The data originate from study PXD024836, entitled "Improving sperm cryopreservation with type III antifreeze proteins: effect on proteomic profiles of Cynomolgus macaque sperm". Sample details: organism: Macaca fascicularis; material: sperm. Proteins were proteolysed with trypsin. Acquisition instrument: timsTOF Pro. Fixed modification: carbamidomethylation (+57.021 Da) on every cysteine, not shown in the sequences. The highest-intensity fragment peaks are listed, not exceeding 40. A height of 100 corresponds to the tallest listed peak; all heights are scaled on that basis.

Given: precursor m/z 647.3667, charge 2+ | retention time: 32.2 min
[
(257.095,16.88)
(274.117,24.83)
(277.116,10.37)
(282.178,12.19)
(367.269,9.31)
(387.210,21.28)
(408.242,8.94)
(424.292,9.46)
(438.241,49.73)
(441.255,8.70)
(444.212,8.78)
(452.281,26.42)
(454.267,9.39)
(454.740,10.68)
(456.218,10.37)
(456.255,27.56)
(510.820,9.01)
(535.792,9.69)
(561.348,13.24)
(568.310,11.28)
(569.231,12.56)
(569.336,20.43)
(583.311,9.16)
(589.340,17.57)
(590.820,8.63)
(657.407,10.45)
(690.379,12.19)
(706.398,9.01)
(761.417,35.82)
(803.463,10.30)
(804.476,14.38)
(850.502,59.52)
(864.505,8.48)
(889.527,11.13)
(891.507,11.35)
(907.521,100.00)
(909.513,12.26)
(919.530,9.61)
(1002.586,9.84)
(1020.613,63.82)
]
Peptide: LCLGPALIHTAK
Chance of being right: 99%
Mods: only the fixed ones | Theoretical neutral mass: 1292.7275 Da | Error: -6.7 ppm | Bond coverage: 6 of 11 | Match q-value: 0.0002 | Order not shown by the fragments: P5-L7, H9-K12
Ions assigned: b2 at 274.117; int(PAL) at 282.178; b3 at 387.210; y4-H2O at 438.241; y9 2+ at 454.267; y4 at 456.255; y10 2+ at 510.820; y5 at 569.336; y11 2+ at 590.820; y8 at 850.502; y9-H2O at 889.527; y9 at 907.521; y10-H2O at 1002.586; y10 at 1020.613